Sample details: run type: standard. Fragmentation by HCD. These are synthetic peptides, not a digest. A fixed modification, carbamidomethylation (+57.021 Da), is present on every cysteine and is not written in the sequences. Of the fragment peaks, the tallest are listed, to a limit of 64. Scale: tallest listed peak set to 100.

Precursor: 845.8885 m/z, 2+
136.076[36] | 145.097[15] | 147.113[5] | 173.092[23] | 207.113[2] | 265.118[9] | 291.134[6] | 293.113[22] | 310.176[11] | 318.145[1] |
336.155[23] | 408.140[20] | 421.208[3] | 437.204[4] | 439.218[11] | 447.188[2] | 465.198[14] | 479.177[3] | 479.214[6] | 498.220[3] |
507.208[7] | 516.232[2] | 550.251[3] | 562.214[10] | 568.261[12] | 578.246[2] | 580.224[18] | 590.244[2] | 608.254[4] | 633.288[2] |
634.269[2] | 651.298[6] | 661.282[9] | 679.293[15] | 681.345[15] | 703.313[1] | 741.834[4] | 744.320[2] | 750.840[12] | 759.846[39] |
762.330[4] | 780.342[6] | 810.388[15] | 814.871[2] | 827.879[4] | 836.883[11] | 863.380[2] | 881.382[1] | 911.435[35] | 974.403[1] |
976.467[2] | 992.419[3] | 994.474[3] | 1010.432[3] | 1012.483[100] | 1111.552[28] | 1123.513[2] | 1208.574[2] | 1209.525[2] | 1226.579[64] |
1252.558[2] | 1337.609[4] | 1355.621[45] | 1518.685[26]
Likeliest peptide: TAYEDVTTELEEYK [0.99]
Modified residues: none
Chemical formula: C74H111N15O30
Share of listed intensity explained: 94%
Bonds covered: 12 of 13
Neutral mass: 1689.762 Da
Order taken from the database: T1-A2
Ions assigned: 147.113 y1 +K, 310.176 y2 +Y, 439.218 y3 +E, 568.261 y4 +E, 681.345 y5 +L, 810.388 y6 +E, 911.435 y7 +T, 1012.483 y8 +T, 1111.552 y9 +V, 1226.579 y10 +D, 1355.621 y11 +E, 1518.685 y12 +Y, 759.846 y12(2+), 173.092 b2 +TA, 336.155 b3 +Y, 465.198 b4 +E, 580.224 b5 +D, 679.293 b6 +V, 780.342 b7 +T, 881.382 b8 +T, 1010.432 b9 +E, 1123.513 b10 +L, 1252.558 b11 +E, 421.208 y3-H2O, 550.251 y4-H2O, 994.474 y8-H2O, 1208.574 y10-H2O, 1337.609 y11-H2O, 750.840 y12-H2O(2+), 318.145 b3-H2O, 447.188 b4-H2O, 562.214 b5-H2O, 661.282 b6-H2O, 762.330 b7-H2O, 863.380 b8-H2O, 992.419 b9-H2O, 145.097 a2, 437.204 a4, 651.298 a6, 836.883 p-H2O(2+), 265.118 int YE-CO, 293.113 int YE, 408.140 int YED, 479.177 int AYED, 507.208 int YEDV, 136.076 immonium Y